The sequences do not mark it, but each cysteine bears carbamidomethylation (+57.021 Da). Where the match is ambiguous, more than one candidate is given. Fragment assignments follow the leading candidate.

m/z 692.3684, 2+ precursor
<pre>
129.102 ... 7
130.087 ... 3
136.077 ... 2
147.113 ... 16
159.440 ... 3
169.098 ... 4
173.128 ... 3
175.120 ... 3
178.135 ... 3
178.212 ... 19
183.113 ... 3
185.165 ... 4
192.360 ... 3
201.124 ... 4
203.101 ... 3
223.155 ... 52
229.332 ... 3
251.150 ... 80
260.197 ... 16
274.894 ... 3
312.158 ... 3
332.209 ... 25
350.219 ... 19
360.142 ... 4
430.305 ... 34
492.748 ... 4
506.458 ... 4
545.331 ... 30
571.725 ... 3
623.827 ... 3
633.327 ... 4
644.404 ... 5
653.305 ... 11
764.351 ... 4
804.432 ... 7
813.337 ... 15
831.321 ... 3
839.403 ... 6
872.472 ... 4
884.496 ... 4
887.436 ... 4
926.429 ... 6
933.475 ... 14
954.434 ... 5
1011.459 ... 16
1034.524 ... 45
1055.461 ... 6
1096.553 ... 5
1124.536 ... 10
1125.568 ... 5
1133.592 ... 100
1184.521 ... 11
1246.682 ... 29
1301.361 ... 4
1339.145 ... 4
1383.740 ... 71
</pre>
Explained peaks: 147.11 is y1 +K; 260.20 is y2 +L; 430.31 is y4 +GL; 545.33 is y5 +N[+0.9840]; 644.40 is y6 +V; 804.43 is y7 +C; 933.48 is y8 +E; 1034.52 is y9 +T; 1133.59 is y10 +V; 1246.68 is y11 +L; 251.15 is b2 +HL; 350.22 is b3 +V; 839.40 is b7; 954.43 is b8 +N[+0.9840]; 1011.46 is b9 +G; 1124.54 is b10 +L; 129.10 is y1-H2O; 130.09 is y1-NH3; 332.21 is b3-H2O; 223.16 is a2; 1096.55 is a10; 1383.74 is precursor; 173.13 is int(VT-CO); 183.11 is int(VT-H2O); 201.12 is int(VT)
Best candidate: HLVTECVN[+0.9840]GLLK
Posterior probability: 0.99
Molecular formula: C60H102N16O19S
Precursor mass error: -0.4 ppm
Explained intensity: 79%
Backbone bonds with an ion: 11 of 11
Protein match: Probable multidrug resistance-associated protein lethal(2)03659 (LOC113493522, A0A7E5VGA4)
Location: 591-602
Taxon: Trichoplusia ni
Observed mass: 1382.722 Da

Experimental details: The study's record names Spodoptera frugiperda and Trichoplusia ni. The sample: strain: High Five; material: cells; extract: tryptic peptides, high pH reversed-phase prefractionated; method: MaxQuant Andromeda peak list, HCD FTMS. Proteolytic enzyme: trypsin. Note that fragments of known charge are reported as if singly charged.